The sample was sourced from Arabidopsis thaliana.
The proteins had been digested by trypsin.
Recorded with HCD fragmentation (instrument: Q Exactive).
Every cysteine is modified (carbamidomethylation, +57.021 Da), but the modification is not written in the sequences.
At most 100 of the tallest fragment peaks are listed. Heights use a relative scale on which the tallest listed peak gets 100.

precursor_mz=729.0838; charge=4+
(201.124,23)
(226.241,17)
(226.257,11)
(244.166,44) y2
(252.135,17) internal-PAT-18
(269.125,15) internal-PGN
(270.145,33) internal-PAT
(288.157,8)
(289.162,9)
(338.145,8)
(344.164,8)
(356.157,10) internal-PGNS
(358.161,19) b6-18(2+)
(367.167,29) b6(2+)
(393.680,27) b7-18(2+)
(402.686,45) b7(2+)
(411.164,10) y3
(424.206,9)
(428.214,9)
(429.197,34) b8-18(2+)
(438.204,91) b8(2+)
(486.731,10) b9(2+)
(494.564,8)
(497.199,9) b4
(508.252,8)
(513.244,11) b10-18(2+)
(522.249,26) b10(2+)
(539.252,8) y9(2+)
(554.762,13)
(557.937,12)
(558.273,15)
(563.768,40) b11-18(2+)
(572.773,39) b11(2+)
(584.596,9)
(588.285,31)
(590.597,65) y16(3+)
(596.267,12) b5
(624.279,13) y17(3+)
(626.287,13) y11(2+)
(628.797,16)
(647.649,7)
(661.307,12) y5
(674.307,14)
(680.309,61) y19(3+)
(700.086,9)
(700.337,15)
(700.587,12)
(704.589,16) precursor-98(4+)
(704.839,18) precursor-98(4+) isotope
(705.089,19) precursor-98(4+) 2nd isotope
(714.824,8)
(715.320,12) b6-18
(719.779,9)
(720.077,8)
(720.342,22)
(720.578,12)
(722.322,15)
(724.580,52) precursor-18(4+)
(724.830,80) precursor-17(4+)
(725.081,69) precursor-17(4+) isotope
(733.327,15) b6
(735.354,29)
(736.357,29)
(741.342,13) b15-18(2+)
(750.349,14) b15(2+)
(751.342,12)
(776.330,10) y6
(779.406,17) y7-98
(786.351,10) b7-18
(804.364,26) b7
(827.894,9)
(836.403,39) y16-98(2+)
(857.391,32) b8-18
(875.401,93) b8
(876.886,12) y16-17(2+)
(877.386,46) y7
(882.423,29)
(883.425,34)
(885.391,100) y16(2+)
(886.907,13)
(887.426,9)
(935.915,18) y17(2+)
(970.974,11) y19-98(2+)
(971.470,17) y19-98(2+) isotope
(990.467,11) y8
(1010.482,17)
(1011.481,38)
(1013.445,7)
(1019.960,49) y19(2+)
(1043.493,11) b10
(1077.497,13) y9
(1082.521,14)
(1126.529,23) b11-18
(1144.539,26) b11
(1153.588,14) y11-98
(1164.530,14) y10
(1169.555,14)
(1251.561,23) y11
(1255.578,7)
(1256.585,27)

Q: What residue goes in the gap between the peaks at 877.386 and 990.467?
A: The step is 113.081; leucine or isoleucine (L/I) has residue mass 113.084 and matches it.

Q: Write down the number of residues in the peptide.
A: Length: 27 residues.

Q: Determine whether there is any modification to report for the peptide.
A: Yes, report phosphorylation on S25.

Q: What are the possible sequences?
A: ETHEVHAAPATPGNSYSSSITDHLS(ph)PK
Match probability: 0.99
Probable second peptide in the scan: SISSAQFFGNQNR [z=2] - 201.124 -> b2, 288.157 -> b3, 289.162 -> y2, 588.285 -> y5, 735.354 -> y6, 882.423 -> y7, 1010.482 -> y8, 1255.578 -> y11